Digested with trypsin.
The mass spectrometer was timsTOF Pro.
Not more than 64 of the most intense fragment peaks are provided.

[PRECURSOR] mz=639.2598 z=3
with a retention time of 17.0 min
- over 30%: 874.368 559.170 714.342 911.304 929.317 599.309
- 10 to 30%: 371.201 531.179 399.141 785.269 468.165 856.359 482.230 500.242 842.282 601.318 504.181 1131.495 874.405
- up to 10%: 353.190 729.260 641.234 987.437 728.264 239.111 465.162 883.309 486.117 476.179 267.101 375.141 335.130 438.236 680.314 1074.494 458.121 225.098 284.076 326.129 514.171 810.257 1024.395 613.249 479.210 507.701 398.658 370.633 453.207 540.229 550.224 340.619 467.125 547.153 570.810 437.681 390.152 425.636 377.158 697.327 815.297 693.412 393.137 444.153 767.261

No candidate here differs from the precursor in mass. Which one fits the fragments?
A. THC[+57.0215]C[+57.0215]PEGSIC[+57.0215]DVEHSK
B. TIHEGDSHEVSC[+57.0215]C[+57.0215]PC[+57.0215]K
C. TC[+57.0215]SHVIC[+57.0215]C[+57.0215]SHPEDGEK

The answer is A.

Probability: 99%
Matched peaks: int(HS) = 225.098, b2 = 239.111, y3-H2O = 353.190, y3 = 371.201, b6^2 = 393.137, b3 = 399.141, y7^2 = 437.681, int(C[+57.0215]PEG) = 444.153, int(VEHS) = 453.207, int(HC[+57.0215]C[+57.0215]) = 458.121, b8^2 = 465.162, int(SIC[+57.0215]D) = 476.179, y4-H2O = 482.230, y4 = 500.242, a4 = 531.179, b4 = 559.170, y5 = 599.309, y6 = 714.342, b6-H2O = 767.261, b6 = 785.269, b7 = 842.282, y7-H2O = 856.359, y7 = 874.368, b8-H2O = 911.304, b8 = 929.317, y8 = 987.437, b9-H2O = 1024.395, y9 = 1074.494, y10 = 1131.495